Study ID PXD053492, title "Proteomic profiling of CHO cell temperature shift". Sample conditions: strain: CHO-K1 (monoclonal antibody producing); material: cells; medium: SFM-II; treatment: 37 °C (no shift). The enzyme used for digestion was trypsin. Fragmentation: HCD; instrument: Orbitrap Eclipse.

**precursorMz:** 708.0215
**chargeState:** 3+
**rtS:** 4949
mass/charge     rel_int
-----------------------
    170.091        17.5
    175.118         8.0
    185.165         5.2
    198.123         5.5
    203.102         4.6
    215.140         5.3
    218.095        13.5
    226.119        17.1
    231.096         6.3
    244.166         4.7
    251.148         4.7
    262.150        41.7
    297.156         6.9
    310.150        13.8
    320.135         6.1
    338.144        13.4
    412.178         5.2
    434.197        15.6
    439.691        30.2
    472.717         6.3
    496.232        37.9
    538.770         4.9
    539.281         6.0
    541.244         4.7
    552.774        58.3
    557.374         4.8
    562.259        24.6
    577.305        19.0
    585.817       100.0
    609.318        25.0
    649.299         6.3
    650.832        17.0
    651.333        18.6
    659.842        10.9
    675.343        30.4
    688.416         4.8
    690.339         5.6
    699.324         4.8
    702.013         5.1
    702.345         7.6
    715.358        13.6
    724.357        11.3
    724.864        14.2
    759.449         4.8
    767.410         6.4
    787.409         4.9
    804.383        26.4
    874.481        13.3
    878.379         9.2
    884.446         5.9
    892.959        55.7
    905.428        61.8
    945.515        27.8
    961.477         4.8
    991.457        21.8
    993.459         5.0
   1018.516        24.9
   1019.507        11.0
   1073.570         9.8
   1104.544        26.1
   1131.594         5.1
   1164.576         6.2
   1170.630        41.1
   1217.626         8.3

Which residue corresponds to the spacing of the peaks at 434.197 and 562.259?
Spacing 128.062 -> glutamine (Q), residue mass 128.059.

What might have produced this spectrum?
(ac)-ASHPDRGDILLTELQGDSR
Confidence in the match: 99%

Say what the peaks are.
{"175.118": "y1", "203.102": "internal TE-28", "215.140": "internal LT", "231.096": "internal TE", "262.150": "y2", "310.150": "a3", "320.135": "b3-18", "338.144": "b3", "434.197": "y4", "439.691": "b8^2", "496.232": "b9^2", "552.774": "b10^2", "562.259": "y5", "609.318": "b11^2", "650.832": "b12-18^2", "651.333": "b12-17^2", "659.842": "b12^2", "675.343": "y6", "702.013": "precursor-18^3", "702.345": "precursor-17^3", "715.358": "b13-18^2", "724.357": "b13^2", "724.864": "b13^2+i", "804.383": "y7", "878.379": "b8", "884.446": "y16-17^2", "892.959": "y16^2", "905.428": "y8", "961.477": "y17^2", "991.457": "b9", "1018.516": "y9", "1104.544": "b10", "1131.594": "y10", "1217.626": "b11"}

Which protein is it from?
Serine/threonine-protein kinase N2 (Pkn2, A0A8C2MCI5), residues 2 to 20.

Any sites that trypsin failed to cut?
Number missed: 1, directly after R6.

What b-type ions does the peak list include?
b3, b8, b9, b10, b11, b12 and b13.

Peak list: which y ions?
y1, y2, y4, y5, y6, y7, y8, y9, y10, y16 and y17.